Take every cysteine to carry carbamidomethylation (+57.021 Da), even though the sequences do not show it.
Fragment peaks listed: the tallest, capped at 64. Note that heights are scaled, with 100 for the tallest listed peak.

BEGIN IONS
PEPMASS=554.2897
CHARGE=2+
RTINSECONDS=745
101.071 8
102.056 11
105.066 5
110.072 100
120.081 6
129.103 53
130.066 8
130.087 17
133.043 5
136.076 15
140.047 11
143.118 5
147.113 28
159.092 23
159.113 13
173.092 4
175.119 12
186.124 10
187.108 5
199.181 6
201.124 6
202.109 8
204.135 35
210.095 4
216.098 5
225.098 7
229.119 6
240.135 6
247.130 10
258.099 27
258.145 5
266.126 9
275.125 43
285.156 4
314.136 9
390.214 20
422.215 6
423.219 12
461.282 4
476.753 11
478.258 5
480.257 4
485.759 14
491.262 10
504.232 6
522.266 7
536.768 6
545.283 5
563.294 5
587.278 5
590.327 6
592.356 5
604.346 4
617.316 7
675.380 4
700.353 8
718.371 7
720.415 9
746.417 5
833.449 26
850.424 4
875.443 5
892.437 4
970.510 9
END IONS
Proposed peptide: HHSAALTWGK, probability 99%
Formula: C50H74N16O13
Precursor error: +2.5 ppm
Matched intensity: 61%
Cleavages seen: 9 of 9
Observed mass: 1106.565 Da
Residues the ladder does not order: none
Peak identities: y(1)+ = 147.113; y(2)+ = 204.135; y(3)+ = 390.214; y(4)+ = 491.262; y(5)+ = 604.346; y(6)+ = 675.380; y(7)+ = 746.417; y(8)+ = 833.449; y(9)+ = 970.510; y(9)++ = 485.759; b(2)+ = 275.125; b(5)+ = 504.232; b(6)+ = 617.316; y(1)-H2O+ = 129.103; y(1)-NH3+ = 130.087; y(2)-H2O+ = 186.124; y(2)-NH3+ = 187.108; y(9)-H2O++ = 476.753; b(7)-H2O+ = 700.353; a(2)+ = 247.130; parent-H2O++ = 545.283; internal-HS = 225.098; imm. H = 110.072; imm. W = 159.092

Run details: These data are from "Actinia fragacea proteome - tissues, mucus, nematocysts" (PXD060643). This one is from Actinia fragacea. Conditions of this sample: extract: SDT buffer protein extract, trypsin digest. The protein sample was treated with trypsin for digestion. These are HCD spectra acquired on Q Exactive HF.